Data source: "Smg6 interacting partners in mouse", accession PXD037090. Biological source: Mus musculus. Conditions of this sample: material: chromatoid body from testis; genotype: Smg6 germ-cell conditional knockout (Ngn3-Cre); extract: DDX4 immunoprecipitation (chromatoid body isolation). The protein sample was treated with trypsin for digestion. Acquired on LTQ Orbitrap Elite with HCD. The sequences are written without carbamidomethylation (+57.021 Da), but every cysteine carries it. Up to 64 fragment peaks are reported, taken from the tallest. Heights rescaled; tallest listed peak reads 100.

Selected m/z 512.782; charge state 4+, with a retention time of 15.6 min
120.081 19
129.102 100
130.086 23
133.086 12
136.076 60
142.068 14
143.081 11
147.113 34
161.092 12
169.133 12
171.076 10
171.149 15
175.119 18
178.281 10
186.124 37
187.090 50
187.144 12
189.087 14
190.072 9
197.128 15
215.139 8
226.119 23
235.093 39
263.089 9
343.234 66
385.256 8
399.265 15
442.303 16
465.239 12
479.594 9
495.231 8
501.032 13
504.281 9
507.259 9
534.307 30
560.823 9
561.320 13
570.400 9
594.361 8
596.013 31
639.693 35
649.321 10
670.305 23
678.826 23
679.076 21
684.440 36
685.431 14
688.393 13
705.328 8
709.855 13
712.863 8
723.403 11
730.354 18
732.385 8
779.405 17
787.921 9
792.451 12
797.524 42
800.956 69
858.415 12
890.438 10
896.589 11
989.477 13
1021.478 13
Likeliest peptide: MMGKPQTSGAYVLNKVPVK
Conf.: 99%
Lower-ranked matches: nothing close
Mods: none
Cleavages seen: 12 of 18
Taxon: Mus musculus
Peak assignments: y1-18 at 129.102, y1-17 at 130.086, immonium Y at 136.076, y1 at 147.113, internal-TS-28 at 161.092, internal-VP-28 at 169.133, internal-TS-18 at 171.076, internal-GK at 186.124, internal-TS at 189.087, internal-VP at 197.128, internal-PQ at 226.119, a2 at 235.093, b2 at 263.089, y3 at 343.234, y7^2 at 399.265, y4 at 442.303, b10^2 at 495.231, y15^3 at 534.307, y5 at 570.400, y11^2 at 594.361, y17^3 at 596.013, y18^3 at 639.693, y6 at 684.440, y7 at 797.524, y15^2 at 800.956, y8 at 896.589